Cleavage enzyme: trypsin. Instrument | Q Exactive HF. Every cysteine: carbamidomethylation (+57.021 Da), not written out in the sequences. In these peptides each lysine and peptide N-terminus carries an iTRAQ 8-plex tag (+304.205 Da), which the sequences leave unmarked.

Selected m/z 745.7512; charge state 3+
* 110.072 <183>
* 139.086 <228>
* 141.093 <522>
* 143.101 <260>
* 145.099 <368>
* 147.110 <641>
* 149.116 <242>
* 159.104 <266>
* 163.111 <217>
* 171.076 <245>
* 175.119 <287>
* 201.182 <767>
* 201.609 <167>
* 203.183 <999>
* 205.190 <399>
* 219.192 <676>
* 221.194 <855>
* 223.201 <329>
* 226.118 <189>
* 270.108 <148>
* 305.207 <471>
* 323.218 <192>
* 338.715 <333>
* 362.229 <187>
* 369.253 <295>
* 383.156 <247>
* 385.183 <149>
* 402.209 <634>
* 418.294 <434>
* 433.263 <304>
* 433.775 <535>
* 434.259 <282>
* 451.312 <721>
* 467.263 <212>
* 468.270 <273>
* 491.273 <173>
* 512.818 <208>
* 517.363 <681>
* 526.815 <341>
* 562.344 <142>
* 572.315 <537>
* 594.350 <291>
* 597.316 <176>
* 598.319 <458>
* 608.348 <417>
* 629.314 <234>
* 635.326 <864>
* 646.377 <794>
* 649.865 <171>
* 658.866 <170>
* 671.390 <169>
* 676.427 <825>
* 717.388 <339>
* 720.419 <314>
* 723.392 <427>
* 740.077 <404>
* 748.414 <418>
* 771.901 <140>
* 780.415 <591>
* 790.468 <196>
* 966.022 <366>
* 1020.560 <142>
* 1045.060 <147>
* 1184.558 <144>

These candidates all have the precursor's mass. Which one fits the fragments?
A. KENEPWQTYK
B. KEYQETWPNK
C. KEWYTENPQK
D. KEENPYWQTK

C = KEWYTENPQK.

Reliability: 0.99
Annotation: y1 (451.312) | y3 (676.427) | y3^2 (338.715) | y4 (790.468) | y6 (1020.560) | b1^2 (369.253) | b2^2 (433.775) | b3^2 (526.815) | b4^2 (608.348) | b5^2 (658.866) | b6^2 (723.392) | b7^2 (780.415) | y2-NH3 (562.344) | b5-H2O^2 (649.865) | b7-NH3^2 (771.901) | precursor-NH3^3 (740.077) | whole tag (305.207)